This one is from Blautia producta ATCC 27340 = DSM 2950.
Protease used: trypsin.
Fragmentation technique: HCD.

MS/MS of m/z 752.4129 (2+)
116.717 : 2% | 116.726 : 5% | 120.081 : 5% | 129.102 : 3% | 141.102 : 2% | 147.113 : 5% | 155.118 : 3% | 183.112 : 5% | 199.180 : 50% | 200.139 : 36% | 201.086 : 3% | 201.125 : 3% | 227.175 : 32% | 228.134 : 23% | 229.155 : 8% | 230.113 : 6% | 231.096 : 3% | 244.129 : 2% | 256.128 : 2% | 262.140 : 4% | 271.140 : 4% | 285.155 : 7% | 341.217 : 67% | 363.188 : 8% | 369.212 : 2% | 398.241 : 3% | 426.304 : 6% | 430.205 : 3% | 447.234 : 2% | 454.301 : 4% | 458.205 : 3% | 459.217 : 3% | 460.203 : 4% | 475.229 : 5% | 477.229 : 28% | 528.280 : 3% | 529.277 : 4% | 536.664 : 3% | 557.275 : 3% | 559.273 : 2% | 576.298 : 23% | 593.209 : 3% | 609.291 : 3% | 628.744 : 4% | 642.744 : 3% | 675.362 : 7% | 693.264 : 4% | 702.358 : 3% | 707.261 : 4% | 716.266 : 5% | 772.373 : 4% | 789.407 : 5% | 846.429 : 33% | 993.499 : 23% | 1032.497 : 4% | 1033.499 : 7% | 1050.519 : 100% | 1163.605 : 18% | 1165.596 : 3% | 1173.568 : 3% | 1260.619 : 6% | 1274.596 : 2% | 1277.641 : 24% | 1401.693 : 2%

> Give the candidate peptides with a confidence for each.
#1 LINIGFGNVVNTDK: firm, 99%

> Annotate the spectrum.
y10 (1050.519); b3 (341.217); a2 (199.180); internal-IN-CO (200.139); y8 (846.429); b2 (227.175); y4 (477.229); y12 (1277.641); y9 (993.499); internal-IN (228.134); y5 (576.298); y11 (1163.605); y3 (363.188); y10-NH3 (1033.499); internal-NIG (285.155); y6 (675.362); a4 (426.304); y12-NH3 (1260.619); immonium F (120.081); y7 (789.407); y1 (147.113); b4 (454.301); y4-NH3 (460.203); y2 (262.140); internal-GNV (271.140); internal-INIG (398.241); y4-H2O (459.217); y1-H2O (129.102); y5-NH3 (559.273); y2-H2O (244.129)

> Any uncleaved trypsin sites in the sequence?
No.

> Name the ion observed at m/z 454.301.
The peak at m/z 454.301 is the ion b4, which here means the first 4 residues (LINI), charge 1+.

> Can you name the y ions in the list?
y1, y2, y3, y4, y5, y6, y7, y8, y9, y10, y11 and y12.